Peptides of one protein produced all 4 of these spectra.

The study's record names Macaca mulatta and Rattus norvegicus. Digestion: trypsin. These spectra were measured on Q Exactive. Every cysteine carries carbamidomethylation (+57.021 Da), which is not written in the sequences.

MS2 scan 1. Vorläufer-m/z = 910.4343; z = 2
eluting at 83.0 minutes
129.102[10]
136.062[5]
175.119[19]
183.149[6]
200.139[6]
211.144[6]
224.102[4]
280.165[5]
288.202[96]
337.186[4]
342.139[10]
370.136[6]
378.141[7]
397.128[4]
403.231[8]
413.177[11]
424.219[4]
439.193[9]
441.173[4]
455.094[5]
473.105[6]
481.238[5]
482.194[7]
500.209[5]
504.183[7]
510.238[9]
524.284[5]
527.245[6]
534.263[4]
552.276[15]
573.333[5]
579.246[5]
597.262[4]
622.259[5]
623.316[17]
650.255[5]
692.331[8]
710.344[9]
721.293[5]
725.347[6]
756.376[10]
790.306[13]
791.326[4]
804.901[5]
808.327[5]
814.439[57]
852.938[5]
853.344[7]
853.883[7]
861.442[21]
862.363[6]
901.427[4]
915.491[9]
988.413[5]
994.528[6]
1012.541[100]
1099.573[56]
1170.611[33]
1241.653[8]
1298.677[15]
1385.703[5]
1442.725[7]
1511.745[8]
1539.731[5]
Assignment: LPS[Phospho]GSGAASPTPGSAVDIR
Est. probability: 0.99
Also possible: none close
Explained peaks:
  175.119 y1 +R
  288.202 y2 +I
  403.231 y3 +D
  573.333 y5 +AV
  814.439 y8 +PGS
  915.491 y9 +T
  1012.541 y10 +P
  1099.573 y11 +S
  1170.611 y12 +A
  1241.653 y13 +A
  1298.677 y14 +G
  1385.703 y15 +S
  1442.725 y16 +G
  853.883 y18²⁺ +PS[Phospho]
  211.144 b2 +LP
  378.141 b3 +S[Phospho]
  650.255 b7
  721.293 b8 +A
  808.327 b9 +S
  994.528 y10-H2O
  1511.745 y17-H3PO4
  756.376 y17-H3PO4²⁺
  804.901 y18-H3PO4²⁺
  280.165 b3-H3PO4
  337.186 b4-H3PO4
  424.219 b5-H3PO4
  504.183 b5-H2O
  481.238 b6-H3PO4
  552.276 b7-H3PO4
  623.316 b8-H3PO4
  710.344 b9-H3PO4
  790.306 b9-H2O
  988.413 b11-H2O
  183.149 a2
  622.259 a7
  861.442 prec-H3PO4²⁺
  901.427 prec-H2O²⁺
  527.245 int. PGSAVD

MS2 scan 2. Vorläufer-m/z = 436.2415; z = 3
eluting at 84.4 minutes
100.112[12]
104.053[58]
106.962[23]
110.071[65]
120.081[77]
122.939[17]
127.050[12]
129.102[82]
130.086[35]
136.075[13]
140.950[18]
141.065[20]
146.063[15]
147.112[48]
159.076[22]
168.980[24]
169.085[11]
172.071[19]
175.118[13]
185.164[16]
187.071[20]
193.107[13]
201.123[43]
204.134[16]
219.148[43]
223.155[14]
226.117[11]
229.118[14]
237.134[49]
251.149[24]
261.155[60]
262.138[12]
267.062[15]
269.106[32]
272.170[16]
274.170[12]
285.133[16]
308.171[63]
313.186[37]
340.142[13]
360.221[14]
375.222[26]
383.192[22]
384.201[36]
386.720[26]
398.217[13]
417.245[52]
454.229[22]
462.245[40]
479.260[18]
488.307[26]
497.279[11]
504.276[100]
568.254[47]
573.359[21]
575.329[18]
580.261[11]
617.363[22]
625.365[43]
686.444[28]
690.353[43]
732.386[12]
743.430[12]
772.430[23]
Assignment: VHAPGLDLSGVGGK
Est. probability: 0.99
Also possible: none close
Explained peaks:
  147.112 y1 +K
  204.134 y2 +G
  261.155 y3 +G
  360.221 y4 +V
  417.245 y5 +G
  504.276 y6 +S
  617.363 y7 +L
  732.386 y8 +D
  237.134 b2 +VH
  308.171 b3 +A
  462.245 b5 +PG
  575.329 b6 +L
  690.353 b7 +D
  129.102 y1-H2O
  130.086 y1-NH3
  226.117 int. APG
  383.192 int. PGLD
  110.071 immonium H

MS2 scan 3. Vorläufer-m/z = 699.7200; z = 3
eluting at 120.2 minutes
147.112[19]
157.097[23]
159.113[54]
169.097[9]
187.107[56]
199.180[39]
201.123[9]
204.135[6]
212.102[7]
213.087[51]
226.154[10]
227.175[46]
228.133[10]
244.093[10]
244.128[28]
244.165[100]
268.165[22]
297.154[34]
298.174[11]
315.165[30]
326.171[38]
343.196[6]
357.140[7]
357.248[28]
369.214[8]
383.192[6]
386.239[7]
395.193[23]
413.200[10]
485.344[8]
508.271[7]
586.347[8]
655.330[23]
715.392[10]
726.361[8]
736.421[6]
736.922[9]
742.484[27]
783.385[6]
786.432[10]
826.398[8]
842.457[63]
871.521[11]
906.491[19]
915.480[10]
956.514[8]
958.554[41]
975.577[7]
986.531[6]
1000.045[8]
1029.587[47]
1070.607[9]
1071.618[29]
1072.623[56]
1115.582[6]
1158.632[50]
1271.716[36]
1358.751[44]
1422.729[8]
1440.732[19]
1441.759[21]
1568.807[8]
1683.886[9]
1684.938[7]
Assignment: VSVGAPDLSLEASEGSIKLPK
Est. probability: 0.99
Also possible: none close
Explained peaks:
  147.112 y1 +K
  244.165 y2 +P
  357.248 y3 +L
  485.344 y4 +K
  742.484 y7 +GSI
  871.521 y8 +E
  958.554 y9 +S
  1029.587 y10 +A
  1158.632 y11 +E
  1271.716 y12 +L
  1358.751 y13 +S
  736.421 y14²⁺ +L
  842.457 y16²⁺ +PD
  906.491 y18²⁺ +GA
  187.107 b2 +VS
  343.196 b4 +VG
  226.154 y2-H2O
  169.097 b2-H2O
  268.165 b3-H2O
  159.113 a2
  157.097 int. VG
  201.123 int. LS
  213.087 int. PD
  228.133 int. VGA
  244.128 int. SVG
  315.165 int. SVGA
  326.171 int. PDL
  386.239 int. GSIK
  413.200 int. PDLS
  655.330 int. PDLSLE
  736.922 y14²⁺ M+1

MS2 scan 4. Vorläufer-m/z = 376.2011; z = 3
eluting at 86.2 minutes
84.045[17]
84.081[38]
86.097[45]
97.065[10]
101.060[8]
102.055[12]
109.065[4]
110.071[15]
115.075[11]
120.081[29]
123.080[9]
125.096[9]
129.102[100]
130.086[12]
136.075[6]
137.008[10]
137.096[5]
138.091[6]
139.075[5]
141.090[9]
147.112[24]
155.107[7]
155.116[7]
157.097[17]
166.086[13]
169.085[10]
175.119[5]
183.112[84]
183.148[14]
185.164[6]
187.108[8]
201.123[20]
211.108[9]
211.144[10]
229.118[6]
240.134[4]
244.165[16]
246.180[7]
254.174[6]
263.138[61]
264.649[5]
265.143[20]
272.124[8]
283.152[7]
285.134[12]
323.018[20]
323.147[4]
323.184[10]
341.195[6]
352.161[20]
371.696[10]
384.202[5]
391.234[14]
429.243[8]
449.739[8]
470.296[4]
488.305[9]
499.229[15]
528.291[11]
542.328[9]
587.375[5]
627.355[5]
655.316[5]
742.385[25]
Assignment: EVGVDVHFPK
Est. probability: 0.99
Also possible: none close
Explained peaks:
  147.112 y1 +K
  244.165 y2 +P
  391.234 y3 +F
  528.291 y4 +H
  264.649 y4²⁺
  627.355 y5 +V
  742.385 y6 +D
  371.696 y6²⁺
  449.739 y8²⁺ +GV
  229.118 b2 +EV
  129.102 y1-H2O
  130.086 y1-NH3
  211.108 b2-H2O
  102.055 a1
  201.123 a2
  272.124 int. GVD
  352.161 int. DVH
  384.202 int. VHF
  499.229 int. DVHF
  84.045 immonium E-H2O
  84.081 immonium K-NH3
  110.071 immonium H
  120.081 immonium F

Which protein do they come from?
AHNAK nucleoprotein (AHNAK, A0A5F7ZZ82, Macaca mulatta).